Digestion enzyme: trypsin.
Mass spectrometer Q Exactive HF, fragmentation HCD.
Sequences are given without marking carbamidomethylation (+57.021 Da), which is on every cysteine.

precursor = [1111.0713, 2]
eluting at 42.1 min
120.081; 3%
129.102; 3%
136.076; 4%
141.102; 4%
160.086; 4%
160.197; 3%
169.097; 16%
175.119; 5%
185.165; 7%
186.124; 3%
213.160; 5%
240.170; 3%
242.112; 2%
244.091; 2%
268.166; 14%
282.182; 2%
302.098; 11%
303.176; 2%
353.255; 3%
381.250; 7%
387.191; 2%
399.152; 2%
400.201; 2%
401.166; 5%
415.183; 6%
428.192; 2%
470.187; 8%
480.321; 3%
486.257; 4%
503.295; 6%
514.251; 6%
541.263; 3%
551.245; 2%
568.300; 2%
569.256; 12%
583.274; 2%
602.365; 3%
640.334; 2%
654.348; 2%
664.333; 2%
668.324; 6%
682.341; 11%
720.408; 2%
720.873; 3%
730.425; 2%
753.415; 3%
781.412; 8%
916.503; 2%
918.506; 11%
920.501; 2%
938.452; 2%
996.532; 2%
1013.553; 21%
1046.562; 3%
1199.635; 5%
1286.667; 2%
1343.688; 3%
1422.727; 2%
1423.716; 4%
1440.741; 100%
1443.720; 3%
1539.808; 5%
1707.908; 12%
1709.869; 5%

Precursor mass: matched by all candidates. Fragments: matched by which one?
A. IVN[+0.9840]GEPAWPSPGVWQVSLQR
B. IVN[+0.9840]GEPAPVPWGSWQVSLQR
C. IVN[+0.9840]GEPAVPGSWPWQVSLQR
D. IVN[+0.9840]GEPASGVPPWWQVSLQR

IVN[+0.9840]GEPAVPGSWPWQVSLQR, option C. b and y ions that find a matching peak: 11 for A, 12 for B, 18 for C and 12 for D.

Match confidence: probable, 95%
Peaks accounted for:
y1: 175.119
y2: 303.176
y4: 503.295
y5: 602.365
y6: 730.425
y7: 916.503
y8: 1013.553
y9: 1199.635
y10: 1286.667
y11: 1343.688
y12: 1440.741
y12++: 720.873
y13: 1539.808
y15: 1707.908
b2: 213.160
b5: 514.251
b7: 682.341
b8: 781.412
y8-NH3: 996.532
y12-H2O: 1422.727
y12-NH3: 1423.716
b7-H2O: 664.333
a2: 185.165
a5: 486.257
a7: 654.348
a8: 753.415
int. PA-CO: 141.102
int. PA: 169.097
int. PGS: 242.112
int. PAV: 268.166
int. N[+0.9840]GE: 302.098
int. N[+0.9840]GEP: 399.152
int. VN[+0.9840]GE: 401.166
int. PGSW: 428.192